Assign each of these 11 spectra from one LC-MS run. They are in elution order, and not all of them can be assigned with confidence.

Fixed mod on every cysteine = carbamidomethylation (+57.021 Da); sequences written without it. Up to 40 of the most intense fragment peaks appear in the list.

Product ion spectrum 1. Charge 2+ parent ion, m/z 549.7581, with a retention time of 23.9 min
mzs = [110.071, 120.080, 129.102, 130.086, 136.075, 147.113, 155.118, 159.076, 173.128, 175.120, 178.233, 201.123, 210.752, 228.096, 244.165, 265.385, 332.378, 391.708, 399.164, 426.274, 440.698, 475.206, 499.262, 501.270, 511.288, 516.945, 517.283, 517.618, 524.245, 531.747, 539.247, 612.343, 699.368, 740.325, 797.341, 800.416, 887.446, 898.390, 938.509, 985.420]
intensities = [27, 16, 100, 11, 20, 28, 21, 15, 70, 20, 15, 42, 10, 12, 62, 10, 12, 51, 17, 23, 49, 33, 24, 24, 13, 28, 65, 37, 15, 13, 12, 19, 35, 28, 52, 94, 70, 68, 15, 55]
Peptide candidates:
1. LSTGSELS[+79.9663]PK, secure
Peak assignments:
129.102 y1-H2O
130.086 y1-NH3
147.113 y1
159.076 internal-TG
173.128 a2
201.123 b2
244.165 y2
426.274 y4-H3PO4
440.698 y8-H2O^2+
524.245 y4
699.368 y7-H3PO4
740.325 y6
797.341 y7
800.416 y8-H3PO4
887.446 y9-H3PO4
898.390 y8
985.420 y9

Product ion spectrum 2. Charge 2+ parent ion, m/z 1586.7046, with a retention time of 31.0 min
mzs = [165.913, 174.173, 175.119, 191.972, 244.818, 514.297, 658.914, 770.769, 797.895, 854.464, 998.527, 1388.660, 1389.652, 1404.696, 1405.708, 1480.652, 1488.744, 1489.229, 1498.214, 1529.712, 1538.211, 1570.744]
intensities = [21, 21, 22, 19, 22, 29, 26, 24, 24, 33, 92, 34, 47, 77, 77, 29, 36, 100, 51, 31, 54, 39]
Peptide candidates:
1. AQPSDNAPEKGNKS[+79.9663]PS[+79.9663]PPPDGSPAATPEIR, uncertain
2. AQPS[+79.9663]DNAPEKGNKSPS[+79.9663]PPPDGSPAATPEIR, outside chance
The fragments leave the site open.
Peak assignments (first sequence):
175.119 y1
514.297 y4
854.464 y8
998.527 y10
1389.652 y27-H3PO4^2+
1404.696 y14
1405.708 y14 M+1

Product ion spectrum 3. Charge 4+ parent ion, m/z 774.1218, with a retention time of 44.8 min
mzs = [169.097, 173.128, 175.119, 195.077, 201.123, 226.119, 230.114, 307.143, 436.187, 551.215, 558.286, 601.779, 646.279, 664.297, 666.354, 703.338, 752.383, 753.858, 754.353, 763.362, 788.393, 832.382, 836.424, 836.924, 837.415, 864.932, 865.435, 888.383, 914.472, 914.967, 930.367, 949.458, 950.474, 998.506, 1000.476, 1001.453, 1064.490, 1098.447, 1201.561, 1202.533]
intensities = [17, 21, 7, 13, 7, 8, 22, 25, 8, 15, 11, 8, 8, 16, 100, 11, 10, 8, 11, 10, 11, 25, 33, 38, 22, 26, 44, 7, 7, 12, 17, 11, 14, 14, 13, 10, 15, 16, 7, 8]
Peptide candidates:
1. APES[+79.9663]PPAAEPAPAVGPAGDPCPPRQPQPVR, probable
Peak assignments:
169.097 b2
175.119 y1
226.119 internal-QP
666.354 y11^2+
703.338 b8-H3PO4
752.383 y13^2+
832.382 b9-H3PO4
836.424 y15^2+
836.924 y15^2+ M+1
864.932 y16^2+
865.435 y16^2+ M+1
914.472 y17^2+
914.967 y17^2+ M+1
930.367 b9
998.506 y19^2+
1000.476 b11-H3PO4
1098.447 b11

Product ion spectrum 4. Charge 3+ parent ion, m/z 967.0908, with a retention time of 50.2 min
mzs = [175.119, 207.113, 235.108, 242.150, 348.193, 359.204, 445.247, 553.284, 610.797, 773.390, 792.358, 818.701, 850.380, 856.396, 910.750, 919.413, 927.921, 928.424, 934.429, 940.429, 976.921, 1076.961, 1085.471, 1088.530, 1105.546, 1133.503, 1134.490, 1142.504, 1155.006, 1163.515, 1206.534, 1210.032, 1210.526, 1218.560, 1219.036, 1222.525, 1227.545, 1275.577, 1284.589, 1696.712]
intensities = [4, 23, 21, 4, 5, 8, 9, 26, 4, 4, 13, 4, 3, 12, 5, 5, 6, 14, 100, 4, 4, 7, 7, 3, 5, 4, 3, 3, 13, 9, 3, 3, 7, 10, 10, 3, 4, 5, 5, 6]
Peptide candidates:
1. AYLQGVAEDRDYMS[+79.9663]DSEVSSTRPSR, probable
Peak assignments:
175.119 y1
207.113 a2
235.108 b2
242.150 internal-LQ
348.193 b3
359.204 y3
445.247 y8^2+
553.284 y10^2+
610.797 y11^2+
773.390 y7-NH3
792.358 y14-H3PO4^2+
927.921 y16-H3PO4^2+
928.424 y16-H3PO4^2+ M+1
934.429 precursor-H3PO4^3+
976.921 y16^2+
1085.471 y19-H3PO4^2+
1088.530 y10-NH3
1163.515 y21-H3PO4^2+
1227.545 y22-H3PO4^2+

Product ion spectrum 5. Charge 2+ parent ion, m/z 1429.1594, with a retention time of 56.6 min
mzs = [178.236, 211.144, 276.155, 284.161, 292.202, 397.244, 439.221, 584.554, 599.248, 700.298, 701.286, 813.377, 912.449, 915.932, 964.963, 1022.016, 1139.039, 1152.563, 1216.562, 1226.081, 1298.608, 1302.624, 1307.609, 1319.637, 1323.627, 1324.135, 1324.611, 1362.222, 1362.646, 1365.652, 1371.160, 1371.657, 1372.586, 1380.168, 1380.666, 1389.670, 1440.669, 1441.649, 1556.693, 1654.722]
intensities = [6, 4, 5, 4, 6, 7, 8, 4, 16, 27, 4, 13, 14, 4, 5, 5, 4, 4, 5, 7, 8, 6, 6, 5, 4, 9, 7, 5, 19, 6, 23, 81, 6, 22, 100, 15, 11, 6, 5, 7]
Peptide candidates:
1. LPVSSS[+79.9663]TSNLHVDREQDVITCYEK, outside chance
2. LPVSSSTS[+79.9663]NLHVDREQDVITCYEK, outside chance
3. LPVSS[+79.9663]STSNLHVDREQDVITCYEK, outside chance
4. LPVSSST[+79.9663]SNLHVDREQDVITCYEK, outside chance
The fragments leave the site open.
Peak assignments (first sequence):
211.144 b2
276.155 y2
284.161 internal-PVS
292.202 b3-H2O
397.244 b4
439.221 y3
599.248 y4
700.298 y5
813.377 y6
912.449 y7
915.932 b16^2+
1302.624 b12
1323.627 y23-H3PO4^2+
1324.135 y23-H3PO4^2+ M+1
1380.168 precursor-H3PO4^2+
1440.669 y11
1556.693 b14-NH3

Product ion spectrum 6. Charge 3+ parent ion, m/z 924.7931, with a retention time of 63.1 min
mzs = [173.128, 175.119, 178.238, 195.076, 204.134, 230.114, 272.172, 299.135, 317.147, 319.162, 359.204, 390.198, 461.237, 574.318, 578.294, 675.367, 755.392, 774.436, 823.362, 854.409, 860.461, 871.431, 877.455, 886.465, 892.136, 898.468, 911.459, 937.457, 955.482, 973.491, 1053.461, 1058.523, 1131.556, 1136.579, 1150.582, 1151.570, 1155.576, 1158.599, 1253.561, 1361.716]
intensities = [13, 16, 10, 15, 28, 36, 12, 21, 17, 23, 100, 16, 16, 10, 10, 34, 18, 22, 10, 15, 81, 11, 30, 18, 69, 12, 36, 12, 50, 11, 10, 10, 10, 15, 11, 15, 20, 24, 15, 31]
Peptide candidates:
1. LRLEAS[+79.9663]TSDPLPAGGGSVLPGSRDPSR, outside chance
2. LRLEASTS[+79.9663]DPLPAGGGSVLPGSRDPSR, outside chance
3. LRLEAST[+79.9663]SDPLPAGGGSVLPGSRDPSR, outside chance
The fragments leave the site open.
Peak assignments (first sequence):
175.119 y1
359.204 y3
755.392 y16^2+
854.409 y8-NH3
860.461 y18^2+
871.431 y8
892.136 precursor-H3PO4^3+
955.482 b9-H3PO4
1053.461 b9
1158.599 b24-H3PO4^2+

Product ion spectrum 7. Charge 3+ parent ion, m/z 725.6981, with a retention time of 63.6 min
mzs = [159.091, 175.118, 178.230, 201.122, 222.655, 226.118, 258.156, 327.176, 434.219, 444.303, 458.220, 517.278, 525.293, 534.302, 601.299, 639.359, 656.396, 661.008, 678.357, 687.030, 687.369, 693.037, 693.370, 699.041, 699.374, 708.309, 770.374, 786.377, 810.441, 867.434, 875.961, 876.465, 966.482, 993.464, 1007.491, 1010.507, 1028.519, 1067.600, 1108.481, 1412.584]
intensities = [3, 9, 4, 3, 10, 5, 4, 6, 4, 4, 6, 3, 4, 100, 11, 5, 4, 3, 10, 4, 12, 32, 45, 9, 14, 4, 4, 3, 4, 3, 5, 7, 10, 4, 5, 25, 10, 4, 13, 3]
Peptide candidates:
1. RTS[+79.9663]MPLLNDPQSVPDRLR, probable
Peak assignments:
175.118 y1
222.655 y3^2+
226.118 internal-PQ
258.156 b2
327.176 b3-H3PO4
444.303 y3
458.220 b4-H3PO4
525.293 y9-H2O^2+
534.302 y9^2+
639.359 y5-NH3
693.037 precursor-H3PO4^3+
693.370 precursor-H3PO4^3+ M+1
810.441 y14^2+
875.961 y15^2+
876.465 y15^2+ M+1
993.464 b8
1010.507 b9-H3PO4
1067.600 y9
1108.481 b9

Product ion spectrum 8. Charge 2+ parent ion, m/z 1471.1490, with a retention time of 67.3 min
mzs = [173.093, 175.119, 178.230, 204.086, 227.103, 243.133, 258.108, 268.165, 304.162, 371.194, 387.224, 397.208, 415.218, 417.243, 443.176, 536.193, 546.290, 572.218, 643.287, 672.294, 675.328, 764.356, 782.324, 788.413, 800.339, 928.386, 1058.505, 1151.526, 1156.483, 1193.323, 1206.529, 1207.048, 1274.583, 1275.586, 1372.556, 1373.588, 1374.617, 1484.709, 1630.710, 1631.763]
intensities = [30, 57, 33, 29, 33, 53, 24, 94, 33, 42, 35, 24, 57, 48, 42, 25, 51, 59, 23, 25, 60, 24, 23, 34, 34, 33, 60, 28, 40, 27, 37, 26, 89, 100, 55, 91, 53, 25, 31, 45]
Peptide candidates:
1. ATLEQPETDEVEQVSESNS[+79.9663]IEELER, favoured
2. ATLEQPETDEVEQVSES[+79.9663]NSIEELER, outside chance
The fragments leave the site open.
Peak assignments (first sequence):
173.093 b2
175.119 y1
227.103 internal-PE
243.133 internal-LE
258.108 internal-EQ
268.165 b3-H2O
304.162 y2
371.194 internal-LEQ
387.224 a4
397.208 b4-H2O
415.218 b4
417.243 y3
443.176 internal-PETD
546.290 y4
572.218 internal-PETDE
675.328 y5
788.413 y6
800.339 y13^2+
1058.505 y9-H3PO4
1156.483 y9
1274.583 y11-H3PO4
1275.586 y11-H3PO4 M+1
1372.556 y11

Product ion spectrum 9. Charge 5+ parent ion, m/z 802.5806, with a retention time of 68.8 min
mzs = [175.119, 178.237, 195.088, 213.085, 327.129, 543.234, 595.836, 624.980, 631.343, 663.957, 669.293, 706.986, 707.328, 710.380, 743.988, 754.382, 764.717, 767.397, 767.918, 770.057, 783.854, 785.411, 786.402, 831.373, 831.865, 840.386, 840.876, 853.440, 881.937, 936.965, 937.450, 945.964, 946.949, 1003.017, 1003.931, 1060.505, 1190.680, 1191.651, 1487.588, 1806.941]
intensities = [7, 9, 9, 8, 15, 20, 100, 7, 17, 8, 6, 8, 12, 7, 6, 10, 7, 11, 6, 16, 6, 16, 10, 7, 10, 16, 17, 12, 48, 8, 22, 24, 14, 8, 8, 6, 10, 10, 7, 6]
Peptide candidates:
1. HGGYQPSDEHKTDLNPDNLQGGDDLDPNYVLSSRVR, probable
Peak assignments:
175.119 y1
195.088 b2
213.085 internal-PD
327.129 internal-NPD
543.234 b5
595.836 y10^2+
669.293 b12^2+
706.986 b19^3+
767.397 y13^2+
831.373 b15-H2O^2+
831.865 b15-NH3^2+
840.386 b15^2+
853.440 y15^2+
881.937 y16^2+
936.965 y17-H2O^2+
937.450 y17-NH3^2+
945.964 y17^2+
1190.680 y10

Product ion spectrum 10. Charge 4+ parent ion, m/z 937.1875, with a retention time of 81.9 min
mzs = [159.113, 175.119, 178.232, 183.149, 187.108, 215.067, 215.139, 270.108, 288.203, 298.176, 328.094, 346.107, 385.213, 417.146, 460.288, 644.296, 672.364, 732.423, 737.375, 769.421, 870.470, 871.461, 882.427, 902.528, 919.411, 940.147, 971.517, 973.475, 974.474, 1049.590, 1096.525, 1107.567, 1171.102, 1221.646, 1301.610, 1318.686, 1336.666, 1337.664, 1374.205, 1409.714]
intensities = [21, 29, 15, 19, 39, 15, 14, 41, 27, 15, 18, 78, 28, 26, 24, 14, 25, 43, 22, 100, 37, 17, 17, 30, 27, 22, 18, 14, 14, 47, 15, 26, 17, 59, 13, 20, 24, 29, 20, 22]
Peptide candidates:
1. [+42.0106]-GDMANNS[+79.9663]VAYSGVKNSLKEANHDGDFGITLTELR, uncertain
2. [+42.0106]-GDMANNSVAYS[+79.9663]GVKNSLKEANHDGDFGITLTELR, outside chance
3. [+42.0106]-GDMANNSVAY[+79.9663]SGVKNSLKEANHDGDFGITLTELR, outside chance
4. [+42.0106]-GDMANNSVAYSGVKNS[+79.9663]LKEANHDGDFGITLTELR, outside chance
The fragments leave the site open.
Peak assignments (first sequence):
175.119 y1
215.067 b2
215.139 internal-IT
288.203 y2
328.094 b3-H2O
346.107 b3
417.146 b4
732.423 y6
737.375 y13^2+
902.528 y8
1049.590 y9
1171.102 y21-NH3^2+
1221.646 y11
1336.666 y12
1337.664 y12 M+1
1374.205 y25-NH3^2+
1409.714 y26-NH3^2+

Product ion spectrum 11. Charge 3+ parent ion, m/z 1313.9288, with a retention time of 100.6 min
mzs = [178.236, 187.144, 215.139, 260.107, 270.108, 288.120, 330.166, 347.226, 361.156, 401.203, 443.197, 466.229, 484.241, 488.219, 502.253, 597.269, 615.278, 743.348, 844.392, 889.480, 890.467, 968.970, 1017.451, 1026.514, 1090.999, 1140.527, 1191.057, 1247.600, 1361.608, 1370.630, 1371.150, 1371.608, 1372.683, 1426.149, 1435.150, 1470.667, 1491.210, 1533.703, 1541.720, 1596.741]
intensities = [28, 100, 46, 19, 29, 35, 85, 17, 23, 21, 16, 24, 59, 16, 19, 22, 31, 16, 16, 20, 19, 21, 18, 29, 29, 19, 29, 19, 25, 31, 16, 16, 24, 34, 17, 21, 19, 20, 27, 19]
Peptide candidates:
1. TLDATMQTLQDMLTVEDFDVSDAFQHSRS[+79.9663]TESIK, uncertain
2. TLDATMQTLQDMLTVEDFDVSDAFQHS[+79.9663]RSTESIK, outside chance
3. TLDATMQTLQDMLTVEDFDVSDAFQHSRST[+79.9663]ESIK, outside chance
4. TLDATMQTLQDMLTVEDFDVSDAFQHSRSTES[+79.9663]IK, outside chance
The fragments leave the site open.
Peak assignments (first sequence):
187.144 a2
215.139 b2
260.107 internal-MQ
270.108 internal-DAT-H2O
288.120 internal-DAT
330.166 b3
347.226 y3
361.156 internal-TMQ
401.203 b4
484.241 b5-H2O
488.219 internal-LQDM
502.253 b5
615.278 b6-H2O
844.392 b8-H2O
889.480 y8-H3PO4
1017.451 y17^2+
1361.608 y23^2+
1372.683 y12-H3PO4
1470.667 y12

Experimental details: Sample species: Mus musculus. Mice were injected in the cortex or striatum with mouse alpha-synuclein preformed fibrils (PFFs) or monomeric alpha-synuclein as control to model early synucleinopathy. Phosphoproteomics of sensorimotor cortex homogenates 3 months post-injection compares PFF- versus monomer-injected animals for each injection site. Experimental condition: strain: C57; material: sensorimotor cortex homogenate; treatment: alpha-synuclein preformed fibrils; time: 3 months post-injection; extract: phosphopeptide enrichment (PolyMAC). Digestion protease: trypsin. The instrument was Orbitrap Fusion Lumos, and the fragmentation method was HCD.